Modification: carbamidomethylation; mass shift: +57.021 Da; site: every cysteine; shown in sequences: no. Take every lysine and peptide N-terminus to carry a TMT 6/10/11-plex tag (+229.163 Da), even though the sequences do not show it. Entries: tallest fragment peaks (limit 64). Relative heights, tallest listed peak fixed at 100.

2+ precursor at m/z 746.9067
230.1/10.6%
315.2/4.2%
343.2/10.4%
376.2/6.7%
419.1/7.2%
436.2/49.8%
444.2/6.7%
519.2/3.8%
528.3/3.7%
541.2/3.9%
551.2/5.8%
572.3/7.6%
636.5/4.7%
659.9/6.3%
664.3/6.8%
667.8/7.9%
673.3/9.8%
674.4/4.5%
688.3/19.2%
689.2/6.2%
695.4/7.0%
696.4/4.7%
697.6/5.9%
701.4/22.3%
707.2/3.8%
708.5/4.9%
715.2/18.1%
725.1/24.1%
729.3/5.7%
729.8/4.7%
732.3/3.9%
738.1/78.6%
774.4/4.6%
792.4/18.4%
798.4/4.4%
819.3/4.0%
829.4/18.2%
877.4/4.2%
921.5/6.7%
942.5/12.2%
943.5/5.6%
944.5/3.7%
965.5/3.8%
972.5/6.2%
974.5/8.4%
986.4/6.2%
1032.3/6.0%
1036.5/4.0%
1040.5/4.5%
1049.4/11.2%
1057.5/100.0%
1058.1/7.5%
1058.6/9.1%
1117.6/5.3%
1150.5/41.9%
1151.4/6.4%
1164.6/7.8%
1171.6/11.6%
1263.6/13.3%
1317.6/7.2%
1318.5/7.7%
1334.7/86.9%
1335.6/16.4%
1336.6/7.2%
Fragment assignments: y3 at 436.2, y4 at 551.2, y5 at 664.3, y6 at 792.4, y7 at 921.5, y8 at 1049.4, y9 at 1150.5, b1 at 343.2, b2 at 444.2, b3 at 572.3, b4 at 701.4, b5 at 829.4, b6 at 942.5, b7 at 1057.5, b8 at 1171.6, b9 at 1318.5, y3-17 at 419.1, y6-18 at 774.4, b7-17 at 1040.5, a1 at 315.2, a4 at 673.3, p-18(2+) at 738.1, b6 iso1 at 943.5, y9 iso1 at 1151.4
Peptide call: LTQEQLDNFR
Chance of being right: 0.99
Modifications: only the fixed ones | Formula: C62[13C]4H106N17[15N]O21 | Calculated mass: 1491.7884 Da | Error: +7.0 ppm | Matched intensity: 55% | Cleavages seen: 9 of 9 | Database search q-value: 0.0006 | Protein: Pyruvate dehydrogenase E1 component (aceE, P0AFG9) | Location: 158-167 | Species: Escherichia coli | Precursor neutral mass: 1491.799 Da | Order taken from the database: none

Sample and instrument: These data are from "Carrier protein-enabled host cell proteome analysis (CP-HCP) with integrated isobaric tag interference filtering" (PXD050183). The analysed material came from Escherichia coli. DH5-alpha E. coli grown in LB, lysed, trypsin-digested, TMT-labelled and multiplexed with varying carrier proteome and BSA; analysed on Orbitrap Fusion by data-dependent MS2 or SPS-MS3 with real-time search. Digest: trypsin. The instrument was Orbitrap Fusion, and the fragmentation method was CID. Expect fragment mass errors of up to 0.5 m/z.